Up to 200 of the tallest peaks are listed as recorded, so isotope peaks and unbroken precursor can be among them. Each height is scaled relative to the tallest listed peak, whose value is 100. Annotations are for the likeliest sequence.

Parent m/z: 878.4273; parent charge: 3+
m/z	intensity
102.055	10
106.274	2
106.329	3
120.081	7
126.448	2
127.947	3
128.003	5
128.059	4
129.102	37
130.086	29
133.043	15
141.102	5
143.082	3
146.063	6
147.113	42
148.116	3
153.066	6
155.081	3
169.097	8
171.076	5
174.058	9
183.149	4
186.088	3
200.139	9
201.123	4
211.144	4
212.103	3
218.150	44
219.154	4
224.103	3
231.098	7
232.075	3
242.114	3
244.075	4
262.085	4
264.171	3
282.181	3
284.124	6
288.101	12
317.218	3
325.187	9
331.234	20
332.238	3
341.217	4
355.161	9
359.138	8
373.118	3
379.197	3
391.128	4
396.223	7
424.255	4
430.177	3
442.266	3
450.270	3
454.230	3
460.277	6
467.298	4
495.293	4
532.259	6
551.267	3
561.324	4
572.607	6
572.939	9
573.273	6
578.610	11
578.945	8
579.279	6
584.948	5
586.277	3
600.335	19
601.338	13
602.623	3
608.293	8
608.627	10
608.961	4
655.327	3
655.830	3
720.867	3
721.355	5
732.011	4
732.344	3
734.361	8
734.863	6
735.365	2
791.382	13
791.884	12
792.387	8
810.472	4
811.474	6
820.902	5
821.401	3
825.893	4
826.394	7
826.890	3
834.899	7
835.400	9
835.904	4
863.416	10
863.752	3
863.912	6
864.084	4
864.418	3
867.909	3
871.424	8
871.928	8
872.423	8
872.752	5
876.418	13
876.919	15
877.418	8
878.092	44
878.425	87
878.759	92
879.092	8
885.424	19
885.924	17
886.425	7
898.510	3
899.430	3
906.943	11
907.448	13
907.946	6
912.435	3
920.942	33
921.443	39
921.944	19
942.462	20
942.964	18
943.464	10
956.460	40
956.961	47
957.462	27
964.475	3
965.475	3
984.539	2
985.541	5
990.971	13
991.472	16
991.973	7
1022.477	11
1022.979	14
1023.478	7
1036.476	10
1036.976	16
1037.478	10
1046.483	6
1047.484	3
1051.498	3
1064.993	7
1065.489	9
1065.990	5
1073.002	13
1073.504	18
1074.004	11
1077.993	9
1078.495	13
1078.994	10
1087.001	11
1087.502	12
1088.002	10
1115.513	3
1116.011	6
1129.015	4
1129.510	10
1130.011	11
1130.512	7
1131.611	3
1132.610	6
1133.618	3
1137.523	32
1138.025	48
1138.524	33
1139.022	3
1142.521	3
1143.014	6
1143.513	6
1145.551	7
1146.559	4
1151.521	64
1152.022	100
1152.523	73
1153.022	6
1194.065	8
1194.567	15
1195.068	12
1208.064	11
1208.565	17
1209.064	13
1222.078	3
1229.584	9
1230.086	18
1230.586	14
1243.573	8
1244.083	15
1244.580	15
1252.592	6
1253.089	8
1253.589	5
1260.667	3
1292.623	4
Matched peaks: y1 +K = 147.113, y2 +A = 218.150, y3 +L = 331.234, y4 +E = 460.277, y5 +T = 561.324, y6 +C(cam) = 721.355, y9 +TAA = 964.475, y10 +S = 1051.498, b15^2 = 835.400, b19^2 = 1036.976, b21^2 +TE = 1152.022, b23^2 +LA = 1244.083, y1-H2O = 129.102, y1-NH3 = 130.086, y2-H2O = 200.139, y2-NH3 = 201.123, y4-H2O = 442.266, b9-H2O = 1046.483, b10-H2O = 1145.551, b11-H2O = 1292.623, b15-H2O^2 = 826.394, b17-H2O^2 = 912.435, b20-H2O^2 = 1078.495, b21-H2O^2 = 1143.014, precursor^3 = 878.425, int(C(cam)TE-H2O) = 373.118, int(C(cam)TE) = 391.128, immonium E = 102.055, immonium F = 120.081, immonium C(cam) = 133.043, y1+i = 148.116, y2+i = 219.154, y3+i = 332.238, b15-H2O^2+i = 826.890, b15^2+i = 835.904, precursor^3+i = 878.759, precursor^3+2i = 879.092, y9+i = 965.475, b19^2+i = 1037.478, b9-H2O+i = 1047.484, b20-H2O^2+i = 1078.994, b21-H2O^2+i = 1143.513, b10-H2O+i = 1146.559, b21^2+i = 1152.523, b21^2+2i = 1153.022, b23^2+i = 1244.580
Best candidate: (carb)-MNAARTGYRVFSANSTAAC(cam)TELAK (25%) / none of these (75%)

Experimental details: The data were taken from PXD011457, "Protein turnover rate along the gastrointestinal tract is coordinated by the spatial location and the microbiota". Sample species: Mus musculus. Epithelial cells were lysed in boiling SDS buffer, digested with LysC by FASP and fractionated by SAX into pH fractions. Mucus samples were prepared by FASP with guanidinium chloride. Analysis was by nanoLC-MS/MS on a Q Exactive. Experimental condition: fraction: SAX fraction pH 11. Fragmentation used: HCD.